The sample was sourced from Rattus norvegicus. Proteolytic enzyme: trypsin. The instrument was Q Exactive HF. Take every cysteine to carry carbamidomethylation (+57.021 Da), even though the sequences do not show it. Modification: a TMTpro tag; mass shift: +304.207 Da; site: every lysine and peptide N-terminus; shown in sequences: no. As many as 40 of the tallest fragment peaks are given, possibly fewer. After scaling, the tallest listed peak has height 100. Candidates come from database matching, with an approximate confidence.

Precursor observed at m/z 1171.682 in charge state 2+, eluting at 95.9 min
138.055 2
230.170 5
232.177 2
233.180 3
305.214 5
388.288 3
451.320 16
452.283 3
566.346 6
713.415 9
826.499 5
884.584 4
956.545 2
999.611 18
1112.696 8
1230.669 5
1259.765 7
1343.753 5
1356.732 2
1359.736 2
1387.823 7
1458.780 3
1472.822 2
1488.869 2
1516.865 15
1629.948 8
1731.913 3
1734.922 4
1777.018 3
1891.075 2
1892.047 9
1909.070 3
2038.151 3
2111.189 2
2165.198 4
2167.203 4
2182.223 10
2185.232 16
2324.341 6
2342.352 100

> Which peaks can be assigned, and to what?
305.214  intact tag
451.320  y1
452.283  b1
566.346  y2
713.415  y3
826.499  y4
884.584  b2
999.611  b3
1112.696  b4
1230.669  y7
1259.765  b5
1343.753  y8
1387.823  b6
1458.780  y9
1488.869  a7
1516.865  b7
1629.948  b8
1777.018  b9
1891.075  y10
1892.047  b10
2342.352  prec

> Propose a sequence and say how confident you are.
  FKDIFQEIFDK	99%

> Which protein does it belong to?
Isocitrate dehydrogenase [NADP], mitochondrial (Idh2, P56574), residues 262 to 272.

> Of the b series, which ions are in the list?
b1, b2, b3, b4, b5, b6, b7, b8, b9 and b10.